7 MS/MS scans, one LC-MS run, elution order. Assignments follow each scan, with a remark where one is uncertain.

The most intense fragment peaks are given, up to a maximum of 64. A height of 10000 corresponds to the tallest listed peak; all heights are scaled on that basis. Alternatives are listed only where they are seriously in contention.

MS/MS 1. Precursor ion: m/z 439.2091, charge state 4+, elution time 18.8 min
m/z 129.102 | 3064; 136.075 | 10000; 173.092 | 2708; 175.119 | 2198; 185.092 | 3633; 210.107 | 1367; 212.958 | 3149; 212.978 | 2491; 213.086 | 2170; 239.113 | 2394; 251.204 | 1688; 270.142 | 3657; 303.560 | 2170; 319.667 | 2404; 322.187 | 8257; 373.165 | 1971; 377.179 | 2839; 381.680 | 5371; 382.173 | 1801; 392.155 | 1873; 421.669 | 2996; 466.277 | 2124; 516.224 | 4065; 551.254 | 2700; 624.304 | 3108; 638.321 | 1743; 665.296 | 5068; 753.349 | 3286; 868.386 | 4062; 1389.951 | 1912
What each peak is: y3 +YRK (466.28) | y5 +GD (638.32) | y5++ (319.67) | y6 +D (753.35) | y6++ (377.18) | y7 +D (868.39) | y8++ +Y (516.22) | b6 (624.30) | y1-H2O (129.10) | Y immonium (136.08)
Rank 1: VTHTGQVYDDGDYRK
Confidence: probable
Alternatives: none

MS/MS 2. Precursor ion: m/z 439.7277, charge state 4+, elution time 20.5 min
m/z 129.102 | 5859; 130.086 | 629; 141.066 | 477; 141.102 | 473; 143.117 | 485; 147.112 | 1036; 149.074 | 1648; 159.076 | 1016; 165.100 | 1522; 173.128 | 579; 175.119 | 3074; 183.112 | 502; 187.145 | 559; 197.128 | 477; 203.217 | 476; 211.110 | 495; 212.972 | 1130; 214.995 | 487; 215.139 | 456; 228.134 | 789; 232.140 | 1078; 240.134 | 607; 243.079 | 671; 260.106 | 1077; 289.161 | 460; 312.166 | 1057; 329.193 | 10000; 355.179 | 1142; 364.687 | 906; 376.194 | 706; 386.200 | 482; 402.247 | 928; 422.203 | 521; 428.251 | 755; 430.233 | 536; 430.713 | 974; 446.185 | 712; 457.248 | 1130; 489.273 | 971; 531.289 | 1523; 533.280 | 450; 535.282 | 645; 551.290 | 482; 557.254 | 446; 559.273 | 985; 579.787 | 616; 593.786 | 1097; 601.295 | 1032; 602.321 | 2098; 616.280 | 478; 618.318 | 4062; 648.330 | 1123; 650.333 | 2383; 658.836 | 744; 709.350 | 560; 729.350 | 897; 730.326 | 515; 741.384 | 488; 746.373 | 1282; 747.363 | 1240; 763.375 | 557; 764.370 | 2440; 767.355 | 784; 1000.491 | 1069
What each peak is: y1 +R (175.12) | y2 +G (232.14) | y3 +P (329.19) | y3++ (165.10) | y4 +Q (457.25) | b5 (559.27) | b9 (1000.49) | b11++ +DA (593.79) | b12++ +L (650.33) | y3-NH3 (312.17) | b2-H2O (183.11) | a2 (173.13) | internal KDAL (428.25) | internal SKDD (446.19) | internal PSEKD (557.25)
Rank 1: ISKDDPSEKDALQPGR
Confidence: probable
Alternatives: none
Looks chimeric with: NTKQEIAEINR/3 at m/z 439.24, with y2 (289.16) | y3 (402.25) | y4 (531.29) | b5 (601.30) | y5 (602.32)

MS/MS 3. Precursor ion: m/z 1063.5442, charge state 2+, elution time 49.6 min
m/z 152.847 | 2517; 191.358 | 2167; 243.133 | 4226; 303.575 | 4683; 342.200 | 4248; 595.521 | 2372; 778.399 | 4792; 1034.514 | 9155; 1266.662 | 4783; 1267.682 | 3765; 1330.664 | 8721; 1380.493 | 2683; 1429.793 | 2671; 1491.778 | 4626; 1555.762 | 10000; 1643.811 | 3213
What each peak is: y10 (1034.51) | y13 +PAQ (1330.66) | y16 +PGA (1555.76) | y16++ (778.40) | b2 +LE (243.13) | b3 +V (342.20) | y13-CH4SO (1266.66) | y16-CH4SO (1491.78)
Rank 1: LEVAASPGAPAQPVAM[+15.9949]SLSADK
Confidence: possible
Alternatives: none

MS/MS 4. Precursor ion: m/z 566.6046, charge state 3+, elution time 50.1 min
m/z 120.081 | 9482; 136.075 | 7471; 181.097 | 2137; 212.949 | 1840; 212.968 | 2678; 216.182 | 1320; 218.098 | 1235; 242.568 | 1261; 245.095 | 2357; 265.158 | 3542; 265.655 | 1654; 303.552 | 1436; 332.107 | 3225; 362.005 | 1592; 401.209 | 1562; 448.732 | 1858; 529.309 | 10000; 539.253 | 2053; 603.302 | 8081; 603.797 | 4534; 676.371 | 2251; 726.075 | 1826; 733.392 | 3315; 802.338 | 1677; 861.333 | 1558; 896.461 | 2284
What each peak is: y4 (529.31) | y4++ (265.16) | y5 +F (676.37) | y6 +G (733.39) | y7 +Y (896.46) | y7++ (448.73) | y10++ +PPD (603.30) | b2 +M[+15.9949]P (245.10) | b7 (802.34) | b2-CH4SO (181.10) | F immonium (120.08) | Y immonium (136.08)
Rank 1: M[+15.9949]PTFPPDYGFPERK
Confidence: probable
Alternatives: none

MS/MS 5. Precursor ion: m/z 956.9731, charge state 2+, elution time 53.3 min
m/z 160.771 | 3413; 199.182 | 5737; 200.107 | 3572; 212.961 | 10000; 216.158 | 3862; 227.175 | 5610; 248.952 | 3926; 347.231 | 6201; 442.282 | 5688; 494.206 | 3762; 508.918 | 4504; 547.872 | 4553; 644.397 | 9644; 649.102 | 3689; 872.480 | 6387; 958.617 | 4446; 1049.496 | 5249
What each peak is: y3 +TVK (347.23) | y6 +PSL (644.40) | y8 +NN (872.48) | b2 +IL (227.18) | a2 (199.18)
Rank 1: ILYM[+15.9949]M[+15.9949]DEINNPSLTVK
Confidence: probable
Alternatives: none

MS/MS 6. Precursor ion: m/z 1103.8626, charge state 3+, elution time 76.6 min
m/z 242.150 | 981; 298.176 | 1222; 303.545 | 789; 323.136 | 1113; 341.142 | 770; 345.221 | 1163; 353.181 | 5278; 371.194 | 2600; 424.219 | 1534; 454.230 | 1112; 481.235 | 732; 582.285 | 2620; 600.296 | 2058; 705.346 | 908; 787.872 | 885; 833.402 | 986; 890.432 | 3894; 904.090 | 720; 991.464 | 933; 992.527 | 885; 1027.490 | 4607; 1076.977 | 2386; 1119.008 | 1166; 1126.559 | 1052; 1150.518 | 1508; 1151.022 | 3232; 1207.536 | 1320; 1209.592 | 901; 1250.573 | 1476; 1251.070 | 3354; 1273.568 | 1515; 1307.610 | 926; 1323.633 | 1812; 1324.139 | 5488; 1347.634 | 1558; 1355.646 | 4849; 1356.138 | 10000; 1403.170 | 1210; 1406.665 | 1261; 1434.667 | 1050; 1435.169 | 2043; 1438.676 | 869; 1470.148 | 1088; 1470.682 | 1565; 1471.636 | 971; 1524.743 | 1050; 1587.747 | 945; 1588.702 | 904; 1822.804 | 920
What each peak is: y3 +GLR (345.22) | y7 (705.35) | y7++ (353.18) | y8 +Q (833.40) | y9 +G (890.43) | y10 +H (1027.49) | y11 +V (1126.56) | y15 (1587.75) | y20++ (1076.98) | y21++ +F (1150.52) | y23++ +SL (1250.57) | y25++ +PL (1355.65) | y27++ +GT (1434.67) | b3 +ELQ (371.19) | b6 +AGT (600.30) | y12-CH4SO (1209.59) | y25-CH4SO++ (1323.63) | b4-H2O (424.22) | b5-H2O (481.24) | b6-H2O (582.29) | b10-H2O (992.53) | internal LQ (242.15) | internal PLS (298.18) | y21++ 13C (1151.02) | y23++ 13C (1251.07) | y25-CH4SO++ 13C (1324.14) | y25++ 13C (1356.14) | y27++ 13C (1435.17)
Rank 1: ELQAGTPLSLFGDTYESQVM[+15.9949]VHGQGSSEGLR
Confidence: probable
Alternatives: none

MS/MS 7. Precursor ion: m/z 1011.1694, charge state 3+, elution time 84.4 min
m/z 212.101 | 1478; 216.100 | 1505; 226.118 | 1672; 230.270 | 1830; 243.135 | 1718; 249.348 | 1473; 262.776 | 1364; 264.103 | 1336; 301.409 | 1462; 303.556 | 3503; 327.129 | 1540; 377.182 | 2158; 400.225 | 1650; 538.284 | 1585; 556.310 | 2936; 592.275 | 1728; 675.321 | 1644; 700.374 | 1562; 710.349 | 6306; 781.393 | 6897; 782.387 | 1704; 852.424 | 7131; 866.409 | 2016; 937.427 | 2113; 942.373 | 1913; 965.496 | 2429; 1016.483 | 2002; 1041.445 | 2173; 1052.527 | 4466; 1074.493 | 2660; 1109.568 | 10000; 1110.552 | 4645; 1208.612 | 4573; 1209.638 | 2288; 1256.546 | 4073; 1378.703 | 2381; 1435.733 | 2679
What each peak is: y3 +SDR (377.18) | y6 +GYL (710.35) | y7 +A (781.39) | y8 +A (852.42) | y9 +I (965.50) | y10 +S (1052.53) | y11 +G (1109.57) | y12 +V (1208.61) | y15 +GGL (1435.73) | b6 (556.31) | b8 +GS (700.37) | b4-NH3 (327.13) | internal QS (216.10) | internal LE (243.14)
Rank 1: GQSALVGSSYM[+15.9949]SALEVGGLVGSIAAGYLSDR
Confidence: probable
Alternatives: none

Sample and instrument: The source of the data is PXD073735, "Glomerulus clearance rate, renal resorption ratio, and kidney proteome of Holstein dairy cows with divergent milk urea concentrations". Sample source (organism): Bos taurus. Digestion: trypsin. Spectra were acquired on Q Exactive HF.